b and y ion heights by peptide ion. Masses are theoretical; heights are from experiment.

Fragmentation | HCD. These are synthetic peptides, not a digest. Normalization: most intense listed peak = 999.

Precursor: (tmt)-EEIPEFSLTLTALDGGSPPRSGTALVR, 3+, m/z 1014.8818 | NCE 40
175.12 400 y1
274.19 30 y2
359.21 280 b1
387.27 20 y3
458.31 30 y4
488.26 999 b2
527.31 90 y10++
559.36 10 y5
601.34 490 b3
616.38 50 y6
627.85 589 y13++
685.36 30 y14++
698.39 30 b4
703.41 80 y7
741.90 20 y15++
777.42 20 y16++
827.43 250 b5
827.95 20 y17++
884.49 30 y18++
935.01 20 y19++
974.50 110 b6
991.56 30 y20++
1053.62 60 y10
1061.54 130 b7
1108.61 40 y22++
1174.62 50 b8
1214.13 20 b21++
1221.65 110 y24++
1254.69 100 y13
1275.67 30 b9

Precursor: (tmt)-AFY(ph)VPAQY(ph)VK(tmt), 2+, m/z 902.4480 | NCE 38
301.21 659 b1
376.28 999 y1
448.28 589 b2
475.34 270 y2
507.76 60 y6++
691.31 889 b3
718.37 160 y3
790.37 679 b4
887.43 30 b5
917.47 100 y5
958.46 120 b6
1014.52 699 y6
1086.52 70 b7
1113.59 70 y7
1356.62 30 y8

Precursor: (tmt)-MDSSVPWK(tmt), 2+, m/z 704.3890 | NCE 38
361.21 100 b1
376.28 400 y1
476.24 320 b2
562.36 80 y2
563.27 110 b3
650.30 460 b4
659.41 999 y3
749.37 420 b5
758.48 60 y4
845.51 30 y5
846.42 20 b6
932.54 100 y6
1032.50 30 b7
1047.57 30 y7

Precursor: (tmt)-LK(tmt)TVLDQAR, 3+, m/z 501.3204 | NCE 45
175.12 759 y1
246.16 100 y2
343.25 180 b1
350.76 150 b2++
374.21 999 y3
401.28 450 b3++
450.82 330 b4++
489.24 110 y4
507.36 90 b5++
564.87 420 b6++
580.35 40 y8++
602.33 130 y5
628.90 30 b7++
701.39 80 y6
801.56 30 b3
802.44 140 y7

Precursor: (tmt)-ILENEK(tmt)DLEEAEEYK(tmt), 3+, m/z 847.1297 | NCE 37
343.25 653 b1
376.28 653 y1
456.34 269 b2
539.34 500 y2
585.38 269 b3
593.37 115 b6++
650.88 999 b7++
668.38 307 y3
699.42 115 b4
707.42 154 b8++
771.94 384 b9++
797.42 230 y4
828.47 192 b5
836.46 346 b10++
856.46 154 y10++
868.46 346 y5
871.98 154 b11++
920.98 38 y11++
936.50 230 b12++
978.00 115 y12++
997.50 230 y6
1001.03 230 b13++
1042.53 115 y13++
1082.56 77 b14++
1099.07 230 y14++
1126.55 154 y7
1239.63 230 y8
1300.75 77 b7
1354.66 77 y9

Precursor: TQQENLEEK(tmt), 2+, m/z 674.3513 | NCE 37
230.11 539 b2
358.17 160 b3
376.28 569 y1
487.21 80 b4
505.32 669 y2
634.36 999 y3
747.45 370 y4
861.49 390 y5
990.53 240 y6
1118.59 210 y7

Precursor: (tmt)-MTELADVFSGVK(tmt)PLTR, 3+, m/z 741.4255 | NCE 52
175.12 440 y1
276.17 90 y2
361.21 470 b1
389.25 20 y3
422.28 10 y5++
462.26 340 b2
486.30 280 y4
591.30 999 b3
617.38 10 y9++
704.39 340 b4
775.42 120 b5
843.56 40 y5
890.45 529 b6
942.63 10 y6
989.52 30 b7
999.65 30 y7
1086.68 50 y8
1233.75 30 y9
1332.82 20 y10

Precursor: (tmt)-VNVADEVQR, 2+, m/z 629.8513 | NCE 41
175.12 879 y1
303.18 130 y2
329.24 430 b1
402.25 380 y3
443.28 529 b2
531.29 989 y4
542.35 430 b3
613.39 260 b4
646.32 90 y5
717.35 180 y6
728.41 999 b5
816.42 130 y7
857.46 709 b6
930.46 300 y8
956.53 110 b7

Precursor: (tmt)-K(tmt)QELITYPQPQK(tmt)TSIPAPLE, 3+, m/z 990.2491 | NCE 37
148.06 60 y1
261.14 260 y2
294.22 30 b1++
358.20 999 y3
358.25 50 b2++
422.77 460 b3++
429.23 90 y4
479.31 609 b4++
526.29 200 y5
535.85 579 b5++
586.38 829 b6++
587.43 230 b1
639.37 30 y6
667.91 280 b7++
715.49 90 b2
716.43 50 b8++
780.46 110 b9++
844.53 210 b3
957.61 280 b4
1070.70 260 b5
1122.17 80 b13++
1165.69 140 b14++
1171.75 160 b6
1222.23 40 b15++
1334.81 160 b7
1409.82 60 y11
1559.92 40 b9